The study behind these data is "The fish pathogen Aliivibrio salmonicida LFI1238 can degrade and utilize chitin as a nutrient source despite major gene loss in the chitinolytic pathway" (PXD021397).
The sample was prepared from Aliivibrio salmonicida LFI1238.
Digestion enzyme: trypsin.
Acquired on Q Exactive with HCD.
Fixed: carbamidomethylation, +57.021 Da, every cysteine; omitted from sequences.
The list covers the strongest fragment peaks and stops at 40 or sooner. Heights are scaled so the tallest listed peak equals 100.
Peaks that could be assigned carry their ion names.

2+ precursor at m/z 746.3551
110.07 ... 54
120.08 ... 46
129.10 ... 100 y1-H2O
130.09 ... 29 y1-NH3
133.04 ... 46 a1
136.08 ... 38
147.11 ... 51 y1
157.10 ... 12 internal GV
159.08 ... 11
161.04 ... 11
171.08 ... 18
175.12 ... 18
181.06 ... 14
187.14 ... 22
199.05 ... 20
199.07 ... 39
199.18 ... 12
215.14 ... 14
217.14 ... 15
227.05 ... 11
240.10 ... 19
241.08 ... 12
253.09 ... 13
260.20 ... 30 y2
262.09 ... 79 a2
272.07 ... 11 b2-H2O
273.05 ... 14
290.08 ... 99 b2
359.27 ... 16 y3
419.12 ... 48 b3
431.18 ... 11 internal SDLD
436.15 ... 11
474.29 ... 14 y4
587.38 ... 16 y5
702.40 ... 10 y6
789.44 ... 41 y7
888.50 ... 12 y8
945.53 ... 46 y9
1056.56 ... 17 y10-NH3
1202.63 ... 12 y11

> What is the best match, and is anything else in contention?
1) CEEQGVSDLDVLK (prob. 0.99)

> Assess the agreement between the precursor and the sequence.
Theoretical m/z 746.3534; mass error +2.3 ppm.

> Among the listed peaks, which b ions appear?
b2 and b3.

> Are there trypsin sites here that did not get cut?
No missed cleavages.

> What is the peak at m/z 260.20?
What appears at m/z 260.20 is y2, namely the last 2 residues (LK), charge 1+.